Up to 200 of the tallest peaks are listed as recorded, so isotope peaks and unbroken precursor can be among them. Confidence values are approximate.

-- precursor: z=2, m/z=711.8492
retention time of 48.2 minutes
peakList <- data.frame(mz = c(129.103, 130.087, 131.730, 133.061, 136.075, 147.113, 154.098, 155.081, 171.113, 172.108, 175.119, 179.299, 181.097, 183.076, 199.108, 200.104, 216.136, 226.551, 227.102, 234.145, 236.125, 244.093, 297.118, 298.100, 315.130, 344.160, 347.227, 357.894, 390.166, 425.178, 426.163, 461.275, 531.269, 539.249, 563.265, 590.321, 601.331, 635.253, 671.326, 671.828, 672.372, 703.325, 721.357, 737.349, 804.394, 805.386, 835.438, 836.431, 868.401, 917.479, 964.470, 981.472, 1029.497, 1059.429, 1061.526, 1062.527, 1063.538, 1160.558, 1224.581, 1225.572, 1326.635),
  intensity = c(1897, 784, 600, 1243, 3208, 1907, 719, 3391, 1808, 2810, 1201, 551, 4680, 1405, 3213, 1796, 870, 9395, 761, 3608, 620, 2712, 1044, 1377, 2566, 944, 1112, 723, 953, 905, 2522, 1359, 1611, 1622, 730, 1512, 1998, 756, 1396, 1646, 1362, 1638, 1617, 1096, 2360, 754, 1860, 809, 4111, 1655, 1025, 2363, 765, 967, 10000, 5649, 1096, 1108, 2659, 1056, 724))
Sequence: PTYPEYAPSIER
Probability: 0.99
Formula: C65H95N15O21
Theoretical neutral mass: 1421.6827 Da
Precursor error: +0.8 ppm
Intensity explained: 38%
Backbone bonds with an ion: 7 of 11
From protein: carbonic anhydrase (FOMPIDRAFT_1061009, S8E1C4)
Neutral mass: 1421.684 Da
Cleavage: one end was not made by the enzyme
Residues whose order the peaks leave open: P1-T2, P8-E11
Assigned peaks: immonium Y (136.075); a(2) (171.113); y(1) (175.119); b(2)-H2O (181.097); b(2) (199.108); b(3)-H2O (344.160); internal YPE (390.166); y(9)^2+ (531.269); y(5) (601.331); y(6) (672.372); precursor-NH3^2+ (703.325); y(7) (835.438); y(8) (964.470); y(9) (1061.526); y(9) isotope (1062.527); y(9) 2nd isotope (1063.538); y(10) (1224.581)

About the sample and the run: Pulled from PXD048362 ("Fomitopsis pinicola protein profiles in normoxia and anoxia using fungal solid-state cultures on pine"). Taxon: Fomitopsis pinicola. Enzyme: trypsin. Acquisition instrument: Orbitrap Exploris 480.